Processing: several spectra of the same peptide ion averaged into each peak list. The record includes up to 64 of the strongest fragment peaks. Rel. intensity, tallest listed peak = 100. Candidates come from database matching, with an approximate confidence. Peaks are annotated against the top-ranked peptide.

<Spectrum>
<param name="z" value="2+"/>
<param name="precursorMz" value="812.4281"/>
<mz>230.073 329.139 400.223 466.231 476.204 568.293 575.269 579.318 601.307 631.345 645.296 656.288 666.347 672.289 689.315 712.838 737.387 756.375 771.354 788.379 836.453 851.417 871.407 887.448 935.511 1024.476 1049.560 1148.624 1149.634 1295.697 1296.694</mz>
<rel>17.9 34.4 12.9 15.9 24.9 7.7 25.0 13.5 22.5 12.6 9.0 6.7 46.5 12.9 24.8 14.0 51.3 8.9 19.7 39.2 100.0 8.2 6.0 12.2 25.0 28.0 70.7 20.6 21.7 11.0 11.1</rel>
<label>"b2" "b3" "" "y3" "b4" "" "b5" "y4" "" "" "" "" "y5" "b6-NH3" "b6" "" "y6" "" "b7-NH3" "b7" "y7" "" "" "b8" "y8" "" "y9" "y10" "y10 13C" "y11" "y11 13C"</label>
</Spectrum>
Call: DNVFVNVVASIQYR
Estimated confidence: confident
Other possibilities: -
Modifications: none | Chemical formula: C73H114N20O22 | Calculated mass: 1622.8417 Da

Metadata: The sample originates from Zea mays. Method used for fragmentation: CID.